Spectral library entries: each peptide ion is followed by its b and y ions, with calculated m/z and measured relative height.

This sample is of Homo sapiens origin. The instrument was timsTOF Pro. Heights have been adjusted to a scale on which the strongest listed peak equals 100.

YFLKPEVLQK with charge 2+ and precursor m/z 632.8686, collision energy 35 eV
275.17 68 y2
311.14 58 b2
388.26 24 y3
424.22 65 b3
487.32 63 y4
552.32 66 b4
713.42 100 y6
778.41 22 b6
841.51 58 y7
877.48 32 b7
954.60 70 y8
990.57 36 b8

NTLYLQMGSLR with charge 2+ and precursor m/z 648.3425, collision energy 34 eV
216.10 29 b2
288.20 66 y2
375.24 34 y3
432.26 34 y4
492.25 64 b4
563.30 73 y5
691.36 81 y6
804.44 49 y7
967.50 100 y8
1008.48 52 b9
1080.59 34 y9
1181.63 29 y10

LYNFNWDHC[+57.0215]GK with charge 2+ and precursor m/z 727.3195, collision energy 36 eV
277.15 100 b2
364.16 36 y3
391.20 33 b3
501.22 46 y4
616.25 29 y5
652.31 48 b5
802.33 41 y6
916.37 36 y7
1063.44 56 y8
1177.48 13 y9

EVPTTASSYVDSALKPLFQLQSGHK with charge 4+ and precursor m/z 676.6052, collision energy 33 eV
428.23 90 y4
556.28 96 y5
577.82 65 y10(2+)
641.87 95 y11(2+)
669.37 35 y6
733.93 100 y13(2+)
777.44 48 y14(2+)
797.43 43 y7
834.96 97 y15(2+)
884.49 54 y16(2+)
944.49 58 y8
966.02 67 y17(2+)
1057.58 45 y9
1088.57 80 y20(2+)
1154.63 61 y10
1189.62 92 y22(2+)

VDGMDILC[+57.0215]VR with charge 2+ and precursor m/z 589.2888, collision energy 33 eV
215.10 16 b2
272.12 12 b3
274.19 8 y2
403.16 5 b4
434.22 31 y3
518.19 20 b5
547.30 75 y4
631.28 6 b6
660.39 52 y5
744.36 11 b7
775.41 100 y6
904.39 1 b8
906.45 20 y7
963.48 91 y8
1078.50 45 y9

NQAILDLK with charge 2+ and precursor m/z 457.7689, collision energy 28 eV
260.20 100 y2
375.22 49 y3
427.23 62 b4
488.31 87 y4
601.39 49 y5
672.43 67 y6
800.49 57 y7

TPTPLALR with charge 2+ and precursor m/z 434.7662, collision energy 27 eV
359.24 21 y3
472.32 19 y4
510.29 26 b5
569.38 60 y5
670.42 100 y6
767.48 22 y7

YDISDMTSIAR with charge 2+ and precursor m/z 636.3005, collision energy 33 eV
359.24 59 y3
392.18 18 b3
446.27 56 y4
479.21 37 b4
547.32 33 y5
594.24 21 b5
678.36 25 y6
793.39 32 y7
880.42 100 y8
993.50 49 y9
1108.53 41 y10

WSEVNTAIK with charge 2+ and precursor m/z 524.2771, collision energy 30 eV
403.16 47 b3
432.28 25 y4
546.32 46 y5
645.39 54 y6
717.32 59 b6
774.44 44 y7
861.47 100 y8

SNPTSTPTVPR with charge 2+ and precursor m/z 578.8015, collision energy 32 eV
272.17 66 y2
487.21 26 b5
670.39 81 y6
858.47 100 y8
885.43 73 b9
955.52 26 y9

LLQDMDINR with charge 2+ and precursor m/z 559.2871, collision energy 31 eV
289.16 17 y2
402.25 47 y3
470.26 24 b4
517.27 18 y4
648.31 49 y5
763.34 32 y6
891.40 100 y7
1004.48 25 y8

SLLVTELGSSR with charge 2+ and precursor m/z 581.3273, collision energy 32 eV
201.12 39 b2
314.21 31 b3
349.18 15 y3
406.20 20 y4
413.28 8 b4
514.32 7 b5
519.29 54 y5
643.37 21 b6
648.33 49 y6
749.38 100 y7
756.45 17 b7
848.45 97 y8
961.53 46 y9
1074.62 5 y10

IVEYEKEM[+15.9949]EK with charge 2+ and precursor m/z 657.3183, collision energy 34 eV
342.20 27 b3
423.19 30 y3
505.27 32 b4
552.23 91 y4
634.31 21 b5
680.33 61 y5
762.40 37 b6
809.37 53 y6
891.45 16 b7
972.43 84 y7
1038.48 21 b8
1101.48 100 y8
1200.55 29 y9